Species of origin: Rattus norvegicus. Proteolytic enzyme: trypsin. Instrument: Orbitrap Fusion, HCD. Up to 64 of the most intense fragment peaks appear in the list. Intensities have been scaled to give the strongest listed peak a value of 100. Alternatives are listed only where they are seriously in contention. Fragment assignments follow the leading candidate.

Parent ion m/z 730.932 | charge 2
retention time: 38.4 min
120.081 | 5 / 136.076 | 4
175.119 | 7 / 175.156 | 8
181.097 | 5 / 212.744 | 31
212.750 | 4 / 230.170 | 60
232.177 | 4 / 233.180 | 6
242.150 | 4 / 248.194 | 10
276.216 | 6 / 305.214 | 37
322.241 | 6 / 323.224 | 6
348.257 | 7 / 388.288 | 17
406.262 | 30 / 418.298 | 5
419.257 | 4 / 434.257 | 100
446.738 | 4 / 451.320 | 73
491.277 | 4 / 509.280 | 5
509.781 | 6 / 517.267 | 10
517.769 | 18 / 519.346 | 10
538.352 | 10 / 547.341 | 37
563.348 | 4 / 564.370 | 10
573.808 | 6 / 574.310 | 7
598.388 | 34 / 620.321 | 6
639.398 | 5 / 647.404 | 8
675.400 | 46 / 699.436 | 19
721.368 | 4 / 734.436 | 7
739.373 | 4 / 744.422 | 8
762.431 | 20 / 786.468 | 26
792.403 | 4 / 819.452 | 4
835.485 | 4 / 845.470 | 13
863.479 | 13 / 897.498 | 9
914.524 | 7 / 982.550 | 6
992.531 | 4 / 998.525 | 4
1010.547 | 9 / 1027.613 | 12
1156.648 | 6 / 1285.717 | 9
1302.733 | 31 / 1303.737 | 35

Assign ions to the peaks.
[(451.320, "y1"), (598.388, "y2"), (699.436, "y3"), (786.468, "y4"), (914.524, "y5"), (1027.613, "y6"), (434.257, "b1"), (547.341, "b2"), (675.400, "b3"), (762.431, "b4"), (863.479, "b5"), (1010.547, "b6"), (897.498, "y5-NH3"), (744.422, "b4-H2O"), (845.470, "b5-H2O"), (992.531, "b6-H2O"), (406.262, "a1"), (519.346, "a2"), (647.404, "a3"), (734.436, "a4"), (835.485, "a5"), (982.550, "a6"), (242.150, "internal LQ"), (120.081, "imm. F"), (305.214, "tag ion")]

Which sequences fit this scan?
[TMTpro]-ELQSTFK[TMTpro] - 0.99

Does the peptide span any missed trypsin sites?
None present.

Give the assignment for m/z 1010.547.
The signal at m/z 1010.547 is annotated b6: the first 6 residues (ELQSTF), charge 1+.